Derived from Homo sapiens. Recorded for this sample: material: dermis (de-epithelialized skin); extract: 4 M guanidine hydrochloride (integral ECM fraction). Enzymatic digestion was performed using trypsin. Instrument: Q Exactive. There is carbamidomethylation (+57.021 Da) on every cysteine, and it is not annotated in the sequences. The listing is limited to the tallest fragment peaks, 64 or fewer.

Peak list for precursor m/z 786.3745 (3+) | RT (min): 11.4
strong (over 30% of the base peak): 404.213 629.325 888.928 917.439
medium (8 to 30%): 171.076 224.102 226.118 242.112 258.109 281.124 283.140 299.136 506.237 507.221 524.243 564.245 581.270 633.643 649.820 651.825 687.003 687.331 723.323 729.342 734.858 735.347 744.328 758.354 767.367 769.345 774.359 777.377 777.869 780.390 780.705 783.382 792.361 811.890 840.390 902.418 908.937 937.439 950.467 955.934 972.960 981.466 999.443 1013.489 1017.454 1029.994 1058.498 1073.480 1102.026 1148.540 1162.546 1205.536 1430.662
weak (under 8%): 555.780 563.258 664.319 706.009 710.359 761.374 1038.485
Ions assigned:
404.213: y4
629.325: y7 +PGA
758.354: y8 +E
902.418: y10 +SG
1073.480: y12 +GN
649.820: y14^2 +PK
734.858: y16^2 +P(+15.99)G
783.382: y17^2 +P
811.890: y18^2 +G
840.390: y19^2 +G
888.928: y20^2 +P
917.439: y21^2 +G
981.466: y22^2 +Q
1029.994: y23^2 +P
1058.498: y24^2 +G
706.009: y24^3
1102.026: y25^2 +S
767.367: y26^3 +P
242.112: b3 +GPS
299.136: b4 +G
524.243: b6 +PQ
581.270: b7 +G
735.347: b9 +PG
792.361: b10 +G
999.443: y11-NH3
908.937: y21-NH3^2
972.960: y22-NH3^2
224.102: b3-H2O
281.124: b4-H2O
506.237: b6-H2O
507.221: b6-NH3
563.258: b7-H2O
564.245: b7-NH3
774.359: b10-H2O
780.705: parent-NH3^3
171.076: internal P(+15.99)G
226.118: internal PQ
258.109: internal P(+15.99)GS
283.140: internal GPQ
Leading candidate: GPSGPQGPGGPP(+15.99)GPKGNSGEPGAP(+15.99)GSK, probability 70%; alternatively other, probability 30%